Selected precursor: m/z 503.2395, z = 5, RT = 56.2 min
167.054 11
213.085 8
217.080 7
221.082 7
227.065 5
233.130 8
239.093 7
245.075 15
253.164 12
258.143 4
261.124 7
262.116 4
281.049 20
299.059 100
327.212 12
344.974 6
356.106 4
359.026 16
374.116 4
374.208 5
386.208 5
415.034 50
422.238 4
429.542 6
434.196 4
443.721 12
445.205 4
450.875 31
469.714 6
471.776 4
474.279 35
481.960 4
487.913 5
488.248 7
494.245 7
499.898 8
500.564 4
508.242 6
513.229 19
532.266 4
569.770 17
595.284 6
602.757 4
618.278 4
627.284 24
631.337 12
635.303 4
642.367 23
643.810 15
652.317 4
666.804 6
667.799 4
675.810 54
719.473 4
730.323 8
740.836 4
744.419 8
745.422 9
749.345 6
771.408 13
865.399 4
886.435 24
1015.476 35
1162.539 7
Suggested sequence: (cam)-LRFPAEDEFPDLSAHNNHM(ox)AK [moderate, 70%]; or something unlisted [very weak, 30%]
Labelled peaks:
  213.085 int PD
  217.080 int ED-CO
  227.065 int ED-H2O
  245.075 int ED
  327.212 b2+
  356.106 int EDE-H2O
  374.116 int EDE
  386.208 b6++
  434.196 y7++
  443.721 b7++
  445.205 int FPAE
  450.875 y12+++
  469.714 y8++
  474.279 b3+
  499.898 y13+++
  508.242 b8++
  513.229 y9++
  569.770 y10++
  595.284 y11-CH4SO++
  618.278 y11-H2O++
  627.284 y11++
  642.367 b5+
  643.810 y12-CH4SO++
  666.804 y12-H2O++
  675.810 y12++
  730.323 y6+
  740.836 y13-NH3++
  749.345 y13++
  771.408 b6+
  886.435 b7+
  1015.476 b8+
  1162.539 b9+

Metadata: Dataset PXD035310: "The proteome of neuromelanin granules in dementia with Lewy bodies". In terms of species, the sample is from Homo sapiens. Exploratory study of the proteome of neuromelanin granules and the surrounding substantia nigra tissue, isolated by laser microdissection from post-mortem brains of dementia with Lewy bodies cases and healthy controls. Global label-free data-dependent proteomics was validated by targeted parallel reaction monitoring. Enzymatic digestion was performed using trypsin. MS2 spectra: HCD, acquired on Orbitrap Fusion Lumos.